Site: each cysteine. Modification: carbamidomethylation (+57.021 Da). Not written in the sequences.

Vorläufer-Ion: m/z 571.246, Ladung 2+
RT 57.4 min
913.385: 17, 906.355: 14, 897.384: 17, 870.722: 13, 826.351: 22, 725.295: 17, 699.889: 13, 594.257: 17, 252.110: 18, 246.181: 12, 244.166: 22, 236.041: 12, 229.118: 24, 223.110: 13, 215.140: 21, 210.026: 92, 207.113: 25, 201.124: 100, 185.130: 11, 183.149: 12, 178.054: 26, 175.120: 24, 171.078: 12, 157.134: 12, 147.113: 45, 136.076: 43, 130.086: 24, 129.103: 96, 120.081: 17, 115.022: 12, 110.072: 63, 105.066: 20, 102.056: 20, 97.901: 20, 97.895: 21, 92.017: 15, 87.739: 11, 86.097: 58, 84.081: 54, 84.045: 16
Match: DLSTMSECAK [0.99]
Modified residues: only the fixed ones | Theoretical neutral mass: 1140.4791 Da | Intensity explained: 46% | Bonds covered: 5 of 9 | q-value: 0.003 | Observed mass: 1140.477 Da | Order not shown by the fragments: D1-L2, S6-A9
Assigned peaks: Imm-E-H2O = 84.05, Imm-K-NH3 = 84.08, Imm-L/I = 86.10, Imm-E = 102.06, y(1)-H2O = 129.10, y(1)-NH3 = 130.09, y(1) = 147.11, a(2) = 201.12, b(2) = 229.12, y(5) = 594.26, y(6) = 725.30, y(7) = 826.35, y(8) = 913.39

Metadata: Organism of origin: Arabidopsis thaliana. Proteins were proteolysed with trypsin. The data come from Q Exactive.